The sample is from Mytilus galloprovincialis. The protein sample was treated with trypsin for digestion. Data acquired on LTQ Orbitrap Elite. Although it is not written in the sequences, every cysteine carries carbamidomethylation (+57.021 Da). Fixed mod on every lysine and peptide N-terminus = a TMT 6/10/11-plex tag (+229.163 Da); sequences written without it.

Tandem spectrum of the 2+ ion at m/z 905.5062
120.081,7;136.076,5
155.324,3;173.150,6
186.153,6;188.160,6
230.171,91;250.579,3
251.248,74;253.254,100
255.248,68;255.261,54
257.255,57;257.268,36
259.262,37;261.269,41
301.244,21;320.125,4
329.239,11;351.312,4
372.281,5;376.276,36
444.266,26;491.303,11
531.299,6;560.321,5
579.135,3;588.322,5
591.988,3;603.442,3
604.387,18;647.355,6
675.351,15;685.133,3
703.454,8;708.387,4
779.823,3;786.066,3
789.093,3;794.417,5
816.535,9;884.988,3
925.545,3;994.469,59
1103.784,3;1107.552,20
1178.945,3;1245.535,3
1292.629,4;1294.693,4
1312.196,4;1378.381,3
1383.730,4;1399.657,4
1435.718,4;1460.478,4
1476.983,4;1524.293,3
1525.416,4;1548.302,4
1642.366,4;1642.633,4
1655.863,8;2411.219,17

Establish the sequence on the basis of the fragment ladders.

With m/z 905.5062 and charge 2+, the precursor has a neutral mass of 1808.998 Da.

y ladder, starting at 19.018 for water plus a proton, read from the C-terminus:
y1 376.276: +357.258 = K(+229.16)
y2 491.303: +115.027 = D
y3 604.387: +113.084 = L/I
y4 703.454: +99.067 = V
y5 816.535: +113.081 = L/I
Between the last y ion and the whole peptide (MH+): 993.47 = residues not identified by this step

b series | from N-terminus | start H+ (1.007):
b1 329.239: +328.232 = V with the terminal +229.16
b2 444.266: +115.027 = D
b3 531.299: +87.033 = S
b4 588.322: +57.023 = G
b5 675.351: +87.029 = S
b? 994.469: +319.118 = residues not identified by this step
b? 1107.552: +113.083 = L/I

So far the sequence reads VDSGS(319.118 Da)LVLDK, with masses in place of the unread parts. L is written for L/I.

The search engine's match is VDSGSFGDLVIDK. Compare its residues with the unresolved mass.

319.118: FGD, 319.117 by calculation
Its calculated mass is 1808.993 Da, and the precursor gives 1808.998.

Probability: 99%
Matched peaks: {"imm. F": 120.081, "whole tag": 230.171, "a1": 301.244, "int FGD": 320.125, "b1": 329.239, "y1": 376.276, "b2": 444.266, "y2": 491.303, "b3": 531.299, "a4": 560.321, "b4": 588.322, "y3": 604.387, "a5": 647.355, "b5": 675.351, "y4": 703.454, "y5": 816.535, "b8": 994.469, "b9": 1107.552}